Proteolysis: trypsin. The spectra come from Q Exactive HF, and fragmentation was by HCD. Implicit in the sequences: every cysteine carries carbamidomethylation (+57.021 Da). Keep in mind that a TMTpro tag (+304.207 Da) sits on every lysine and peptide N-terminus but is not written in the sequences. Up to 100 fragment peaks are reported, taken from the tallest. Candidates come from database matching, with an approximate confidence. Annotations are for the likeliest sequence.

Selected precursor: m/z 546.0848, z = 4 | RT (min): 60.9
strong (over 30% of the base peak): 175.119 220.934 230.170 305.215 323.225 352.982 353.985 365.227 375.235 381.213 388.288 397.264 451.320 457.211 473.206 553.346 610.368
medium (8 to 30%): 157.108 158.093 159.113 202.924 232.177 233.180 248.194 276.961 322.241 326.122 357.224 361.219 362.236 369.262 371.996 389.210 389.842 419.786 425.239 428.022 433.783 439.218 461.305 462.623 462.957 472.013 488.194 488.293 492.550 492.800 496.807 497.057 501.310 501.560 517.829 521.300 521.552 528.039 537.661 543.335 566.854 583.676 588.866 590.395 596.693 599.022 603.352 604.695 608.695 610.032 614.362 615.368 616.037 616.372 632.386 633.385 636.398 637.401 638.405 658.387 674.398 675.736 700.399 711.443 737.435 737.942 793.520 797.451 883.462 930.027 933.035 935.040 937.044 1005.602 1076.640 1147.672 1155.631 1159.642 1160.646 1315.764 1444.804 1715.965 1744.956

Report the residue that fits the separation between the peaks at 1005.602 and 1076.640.
Subtraction gives 71.038, which matches the residue mass of alanine (A) (71.037).

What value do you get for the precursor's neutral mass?
The neutral mass is 2180.310 Da, from (m/z − 1.00728) × 4.

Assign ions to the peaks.
y1 at 451.320; y4 at 793.520; y4++ at 397.264; y6 at 1005.602; y7 at 1076.640; y8 at 1147.672; y10 at 1315.764; y10++ at 658.387; y11 at 1444.804; b1++ at 369.262; b2++ at 433.783; b4++ at 517.829; b5++ at 553.346; b6++ at 588.866; y2-NH3 at 590.395; cleaved tag at 305.215

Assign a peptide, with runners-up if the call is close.
* KEPAAAPDSVRK (99%)

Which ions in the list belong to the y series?
y1, y4, y6, y7, y8, y10 and y11.

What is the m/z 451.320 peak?
The peak at m/z 451.320 is the ion y1, which here means the last residue (K), charge 1+.

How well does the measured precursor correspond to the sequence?
m/z (calc) = 546.0847; error = +0.1 ppm.

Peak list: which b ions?
b1, b2, b4, b5 and b6.